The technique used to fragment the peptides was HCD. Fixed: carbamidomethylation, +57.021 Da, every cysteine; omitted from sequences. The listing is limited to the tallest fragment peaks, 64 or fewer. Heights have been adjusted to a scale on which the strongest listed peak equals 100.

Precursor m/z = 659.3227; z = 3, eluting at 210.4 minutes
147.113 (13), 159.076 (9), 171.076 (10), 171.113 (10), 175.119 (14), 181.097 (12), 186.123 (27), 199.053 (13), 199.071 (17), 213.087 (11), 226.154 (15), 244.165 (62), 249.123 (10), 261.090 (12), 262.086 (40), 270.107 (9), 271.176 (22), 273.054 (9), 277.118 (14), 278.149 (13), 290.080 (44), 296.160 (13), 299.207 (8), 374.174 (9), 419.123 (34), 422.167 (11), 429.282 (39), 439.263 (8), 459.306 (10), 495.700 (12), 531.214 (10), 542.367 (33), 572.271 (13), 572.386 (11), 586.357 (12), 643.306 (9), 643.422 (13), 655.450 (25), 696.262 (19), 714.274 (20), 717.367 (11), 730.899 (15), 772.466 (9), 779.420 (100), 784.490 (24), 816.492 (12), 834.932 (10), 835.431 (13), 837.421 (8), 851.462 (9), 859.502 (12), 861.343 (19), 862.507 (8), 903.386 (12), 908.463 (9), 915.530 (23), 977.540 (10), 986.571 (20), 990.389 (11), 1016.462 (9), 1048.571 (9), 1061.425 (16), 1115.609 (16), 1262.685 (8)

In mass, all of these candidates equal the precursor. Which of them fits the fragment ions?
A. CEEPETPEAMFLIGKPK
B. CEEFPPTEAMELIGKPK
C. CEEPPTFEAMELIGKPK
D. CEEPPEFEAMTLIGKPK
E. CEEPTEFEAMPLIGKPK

Candidate C. Series b and y, matched ions: 10 for A, 16 for B, 19 for C, 10 for D and 10 for E.

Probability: 99%
Fragment matches:
147.113  y1+
244.165  y2+
429.282  y4+
542.367  y5+
655.450  y6+
784.490  y7+
915.530  y8+
986.571  y9+
1115.609  y10+
1262.685  y11+
730.899  y13++
779.420  y14++
908.463  y16++
290.080  b2+
419.123  b3+
714.274  b6+
861.343  b7+
990.389  b8+
1061.425  b9+
226.154  y2-H2O+
834.932  y15-H2O++
835.431  y15-NH3++
696.262  b6-H2O+
262.086  a2+
171.113  int IG
186.123  int GK
249.123  int TF
261.090  int ME
277.118  int FE
278.149  int PPT-H2O
296.160  int PPT
299.207  int IGK
374.174  int MEL
572.271  int PPTFE
643.306  int PPTFEA